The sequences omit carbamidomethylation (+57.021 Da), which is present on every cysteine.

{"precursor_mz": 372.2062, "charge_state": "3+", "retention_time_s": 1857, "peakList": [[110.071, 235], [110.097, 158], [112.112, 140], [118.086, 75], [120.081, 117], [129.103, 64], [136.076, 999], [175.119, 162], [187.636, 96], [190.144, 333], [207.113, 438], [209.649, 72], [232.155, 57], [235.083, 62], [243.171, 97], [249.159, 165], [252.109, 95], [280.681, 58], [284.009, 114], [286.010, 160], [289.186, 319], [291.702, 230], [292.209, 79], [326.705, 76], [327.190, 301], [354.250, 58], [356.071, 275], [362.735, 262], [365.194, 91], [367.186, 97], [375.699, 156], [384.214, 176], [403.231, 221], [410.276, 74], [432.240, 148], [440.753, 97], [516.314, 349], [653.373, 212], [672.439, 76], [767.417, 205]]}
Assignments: [(175.119, "y1"), (403.231, "y3"), (516.314, "y4"), (653.373, "y5"), (327.190, "y5++"), (767.417, "y6"), (384.214, "y6++"), (440.753, "y7++"), (375.699, "y6-NH3++"), (432.240, "y7-NH3++"), (207.113, "a2"), (252.109, "int(NH)"), (365.194, "int(INH)"), (110.071, "Imm-H"), (136.076, "Imm-Y")]
Hits: {"AYINHLVER": "very high"}
Precursor mass error: +3.3 ppm
Bonds covered: 6 of 8
Protein: Vacuolar protein sorting-associated protein 41 homolog (VPS41, P49754)
Position in protein: 400-408
Protein's organism: Homo sapiens
Neutral mass: 1113.597 Da

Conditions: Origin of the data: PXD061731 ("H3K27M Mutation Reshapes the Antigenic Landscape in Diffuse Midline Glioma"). Organism of origin: Homo sapiens. Sample details: strain: BT245; material: cells; genotype: H3K27M knockout (mutant H3F3A allele disrupted); health: diffuse midline glioma, H3K27-altered; treatment: untreated; medium: tumour stem medium; extract: HLA class I immunoprecipitation (W6/32). A protease was not used on the sample before the peptides were measured. Instrument: Orbitrap Exploris 480 (fragmentation by HCD).